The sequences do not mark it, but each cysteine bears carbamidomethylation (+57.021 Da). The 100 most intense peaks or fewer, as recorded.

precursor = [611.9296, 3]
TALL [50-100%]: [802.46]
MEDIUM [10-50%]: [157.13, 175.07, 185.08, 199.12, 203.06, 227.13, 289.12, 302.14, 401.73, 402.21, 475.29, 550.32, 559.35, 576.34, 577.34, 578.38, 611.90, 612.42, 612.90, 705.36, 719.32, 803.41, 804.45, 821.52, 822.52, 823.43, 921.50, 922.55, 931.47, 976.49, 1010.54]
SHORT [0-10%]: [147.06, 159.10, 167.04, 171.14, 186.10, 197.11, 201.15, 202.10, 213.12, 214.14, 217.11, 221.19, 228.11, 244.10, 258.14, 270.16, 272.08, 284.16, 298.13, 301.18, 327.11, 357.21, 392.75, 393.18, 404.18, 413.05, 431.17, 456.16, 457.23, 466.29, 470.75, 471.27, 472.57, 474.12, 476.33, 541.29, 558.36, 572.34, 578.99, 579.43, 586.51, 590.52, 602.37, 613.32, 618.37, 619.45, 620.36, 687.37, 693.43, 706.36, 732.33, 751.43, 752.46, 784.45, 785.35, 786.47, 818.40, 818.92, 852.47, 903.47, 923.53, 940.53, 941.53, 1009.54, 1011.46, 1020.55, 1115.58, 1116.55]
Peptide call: DSLDQCPSEPETWNR (0.99)
Mods: only the fixed ones
Elemental formula: C75H112N22O30S
Theoretical neutral mass: 1832.7635 Da
Share of listed intensity explained: 42%
Backbone bonds with an ion: 10 of 14
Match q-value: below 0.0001
Protein match: AAA ATPase containing von Willebrand factor type A (VWA) domain (Nmar_1528, A9A4X0)
Assigned peaks:
157.13  y1-H2O
159.10  imm. W
175.07  y1 or a2
185.08  b2-H2O
203.06  b2
289.12  y2
298.13  b3-H2O
401.73  y6^2+
431.17  b4
466.29  y7^2+
475.29  y3
541.29  b5-H2O
558.36  y9^2+ or y4-H2O
559.35  b5
576.34  y4
577.34  y4 isotope
687.37  y5-H2O
705.36  y5
719.32  b6
784.45  y6-H2O
802.46  y6
803.41  y6 isotope
821.52  b14-H2O^2+
903.47  b8
931.47  y7
1115.58  y9
1116.55  y9 isotope

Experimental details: Organism(s): Nitrosopumilus maritimus SCM1. Peptides were generated by digestion with trypsin. Spectra were acquired on Orbitrap Fusion. Fragments were measured at unit resolution, so match them within 0.5 m/z.